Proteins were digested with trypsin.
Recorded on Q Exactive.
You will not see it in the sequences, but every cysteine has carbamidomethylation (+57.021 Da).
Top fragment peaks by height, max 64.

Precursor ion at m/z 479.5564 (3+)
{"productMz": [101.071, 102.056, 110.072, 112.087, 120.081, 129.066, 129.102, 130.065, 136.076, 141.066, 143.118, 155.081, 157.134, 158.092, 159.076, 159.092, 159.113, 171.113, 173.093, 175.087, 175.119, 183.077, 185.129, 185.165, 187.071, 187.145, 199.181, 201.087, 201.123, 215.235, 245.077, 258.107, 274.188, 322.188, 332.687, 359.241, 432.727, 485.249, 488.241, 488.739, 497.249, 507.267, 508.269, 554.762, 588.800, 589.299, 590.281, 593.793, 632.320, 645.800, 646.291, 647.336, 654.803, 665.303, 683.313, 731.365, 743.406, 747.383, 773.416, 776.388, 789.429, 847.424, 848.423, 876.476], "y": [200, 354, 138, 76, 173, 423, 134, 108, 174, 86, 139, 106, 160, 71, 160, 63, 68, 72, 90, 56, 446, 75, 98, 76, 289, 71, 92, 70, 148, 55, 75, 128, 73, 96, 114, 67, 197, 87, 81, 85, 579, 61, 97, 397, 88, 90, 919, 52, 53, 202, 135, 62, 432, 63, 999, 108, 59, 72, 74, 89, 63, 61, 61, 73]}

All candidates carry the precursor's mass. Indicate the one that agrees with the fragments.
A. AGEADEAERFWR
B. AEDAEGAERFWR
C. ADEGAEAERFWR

AGEADEAERFWR, labeled A. Matches (b and y ions) = 11 for A, 6 for B and 7 for C.

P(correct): 99%
Fragment annotation:
m/z 101.071: a2
m/z 102.056: imm(E)
m/z 112.087: imm(R-NH3)
m/z 120.081: imm(F)
m/z 129.066: b2
m/z 158.092: y1-NH3
m/z 159.076: internal-GE-CO
m/z 159.092: imm(W)
m/z 173.093: internal-EA-CO
m/z 175.119: y1
m/z 183.077: internal-EA-H2O
m/z 187.071: internal-GE
m/z 201.087: internal-EA
m/z 245.077: internal-DE
m/z 258.107: b3
m/z 332.687: y4^2
m/z 432.727: y6^2
m/z 488.241: y7-H2O^2
m/z 488.739: y7-NH3^2
m/z 497.249: y7^2
m/z 508.269: y3
m/z 554.762: y8^2
m/z 590.281: y9^2
m/z 645.800: y10-H2O^2
m/z 646.291: y10-NH3^2
m/z 647.336: y4-NH3
m/z 654.803: y10^2
m/z 683.313: y11^2
m/z 776.388: y5-NH3
m/z 847.424: y6-NH3
m/z 848.423: y6-NH3 isotope